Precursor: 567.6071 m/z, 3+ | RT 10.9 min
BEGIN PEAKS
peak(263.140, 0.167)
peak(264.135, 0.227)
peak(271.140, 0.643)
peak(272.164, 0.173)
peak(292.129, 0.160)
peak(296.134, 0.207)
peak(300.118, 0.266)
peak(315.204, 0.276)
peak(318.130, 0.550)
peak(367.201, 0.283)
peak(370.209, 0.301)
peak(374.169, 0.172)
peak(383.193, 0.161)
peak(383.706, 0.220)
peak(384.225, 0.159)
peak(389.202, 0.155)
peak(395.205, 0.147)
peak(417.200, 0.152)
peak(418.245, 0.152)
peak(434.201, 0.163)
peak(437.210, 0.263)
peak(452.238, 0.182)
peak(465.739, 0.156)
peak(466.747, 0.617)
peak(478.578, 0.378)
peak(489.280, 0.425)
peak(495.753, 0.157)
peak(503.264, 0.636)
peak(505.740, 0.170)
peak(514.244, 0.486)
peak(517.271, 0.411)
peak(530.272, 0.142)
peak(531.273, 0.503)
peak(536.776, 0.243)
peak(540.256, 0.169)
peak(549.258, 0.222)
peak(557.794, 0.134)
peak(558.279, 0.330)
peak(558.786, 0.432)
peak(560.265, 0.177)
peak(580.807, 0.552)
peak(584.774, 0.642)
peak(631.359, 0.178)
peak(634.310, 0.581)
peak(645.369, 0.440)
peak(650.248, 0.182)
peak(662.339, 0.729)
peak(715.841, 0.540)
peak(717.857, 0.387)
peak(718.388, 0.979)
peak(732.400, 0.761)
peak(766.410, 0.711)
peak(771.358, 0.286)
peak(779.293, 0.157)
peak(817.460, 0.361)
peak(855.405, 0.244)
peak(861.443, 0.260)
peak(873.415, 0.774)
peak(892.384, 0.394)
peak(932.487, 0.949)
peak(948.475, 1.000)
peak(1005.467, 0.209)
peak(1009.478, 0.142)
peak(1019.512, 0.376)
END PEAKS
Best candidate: AAQYVASHP(ox)GEVC(cam)PAK (tentative, 40%)
Precursor neutral mass: 1699.799 Da
Ion assignments: 873.42: y8; 271.14: b3; 584.77: y11²⁺; 634.31: y12²⁺; 715.84: y13²⁺; 771.36: y14-NH3²⁺; 315.20: y3; 300.12: P(ox)GE internal; 437.21: y8²⁺; 855.41: y8-H2O; 549.26: y10²⁺; 296.13: ASH internal; 505.74: y9²⁺; 540.26: y10-H2O²⁺; 434.20: b4; 395.21: VASH internal

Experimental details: Proteolytic enzyme: trypsin. Mass spectrometer: Orbitrap Exploris 480. Fragmentation method: HCD.